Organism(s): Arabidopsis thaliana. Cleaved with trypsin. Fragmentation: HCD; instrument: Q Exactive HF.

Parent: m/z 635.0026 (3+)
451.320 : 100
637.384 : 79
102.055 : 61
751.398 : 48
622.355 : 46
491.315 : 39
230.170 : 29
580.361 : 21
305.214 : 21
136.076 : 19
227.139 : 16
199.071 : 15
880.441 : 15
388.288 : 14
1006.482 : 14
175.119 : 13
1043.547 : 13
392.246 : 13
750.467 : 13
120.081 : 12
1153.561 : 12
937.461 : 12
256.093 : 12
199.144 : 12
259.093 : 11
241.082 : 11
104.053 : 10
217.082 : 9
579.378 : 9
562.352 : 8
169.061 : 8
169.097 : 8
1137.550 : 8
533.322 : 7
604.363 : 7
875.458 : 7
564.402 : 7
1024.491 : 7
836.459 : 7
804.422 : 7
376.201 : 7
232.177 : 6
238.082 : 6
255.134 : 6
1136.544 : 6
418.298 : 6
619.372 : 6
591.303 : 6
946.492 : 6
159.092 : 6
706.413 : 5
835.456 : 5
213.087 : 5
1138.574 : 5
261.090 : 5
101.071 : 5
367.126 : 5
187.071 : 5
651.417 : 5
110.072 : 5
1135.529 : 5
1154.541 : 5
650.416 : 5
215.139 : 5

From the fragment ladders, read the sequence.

The precursor ion (m/z 635.0026, charge 3+) has a neutral mass of 1901.986 Da.

y ions: C-terminus first, starting mass water plus a proton (19.018):
y1 451.320: +432.302 = K(+304.21)
y2 580.361: +129.041 = E
y3 637.384: +57.023 = G
y4 750.467: +113.083 = L/I
How far from the last y ion to MH+? 1152.53 = a stretch that the mass alone does not identify

The b ladder begins at 1.007 (a proton) and is read from the N-terminus:
b1 392.246: +391.239 = S with the terminal +304.21
b2 491.315: +99.069 = V
b3 622.355: +131.040 = M
b4 751.398: +129.043 = E
b5 880.441: +129.043 = E
b6 937.461: +57.020 = G
b7 1024.491: +87.030 = S

b 1024.491 plus y 750.467 differs from the neutral mass plus two protons by 129.04 = E

The peptide assignment is [TMTpro]-SVMEEGSEIGEK[TMTpro], for which the calculated mass is 1901.990 Da. These steps cannot tell L from I.

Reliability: 0.99
Ion assignments: 451.320 (y1 +K[TMTpro]), 580.361 (y2 +E), 637.384 (y3 +G), 750.467 (y4 +I), 392.246 (b1 +[TMTpro]-S), 491.315 (b2 +V), 622.355 (b3 +M), 751.398 (b4 +E), 880.441 (b5 +E), 937.461 (b6 +G), 1024.491 (b7 +S), 562.352 (y2-H2O), 619.372 (y3-H2O), 1006.482 (b7-H2O), 1135.529 (b8-H2O), 169.061 (internal-EG-H2O), 187.071 (internal-EG), 199.071 (internal-SE-H2O), 217.082 (internal-SE), 241.082 (internal-EE-H2O), 259.093 (internal-EE), 261.090 (internal-ME), 102.055 (immonium E), 104.053 (immonium M), 305.214 (cleaved tag)